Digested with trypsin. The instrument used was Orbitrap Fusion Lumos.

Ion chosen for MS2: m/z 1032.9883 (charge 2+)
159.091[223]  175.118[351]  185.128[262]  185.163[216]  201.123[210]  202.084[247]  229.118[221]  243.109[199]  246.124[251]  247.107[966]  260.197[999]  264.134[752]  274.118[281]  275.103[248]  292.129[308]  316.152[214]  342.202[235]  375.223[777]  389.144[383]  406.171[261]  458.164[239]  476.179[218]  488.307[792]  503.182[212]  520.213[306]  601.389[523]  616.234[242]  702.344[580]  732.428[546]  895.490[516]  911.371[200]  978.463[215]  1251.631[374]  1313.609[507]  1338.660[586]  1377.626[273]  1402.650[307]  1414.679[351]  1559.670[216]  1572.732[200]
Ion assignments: 201.123 is int LD-CO, 229.118 is int LD, 243.109 is int NQ, 260.197 is y2, 264.134 is a2, 274.118 is b2-H2O, 275.103 is b2-NH3, 292.129 is b2, 342.202 is int ILD, 375.223 is y3, 389.144 is b3-NH3, 406.171 is b3, 476.179 is b4-NH3, 488.307 is y4, 520.213 is int YNNQ, 601.389 is y5, 732.428 is y6, 895.490 is y7, 1251.631 is y10, 1414.679 is y11, 1559.670 is b13-H2O
Match: QYNSGTYNNQYMILDLK
Estimated probability: 99%
Calculated monoisotopic mass: 2063.9622 Da
Backbone bonds with an ion: 10 of 16
Measured neutral mass: 2063.962 Da
Stretches of unproven order: Q1-Y2, S4-T6, N8-Q10, L16-K17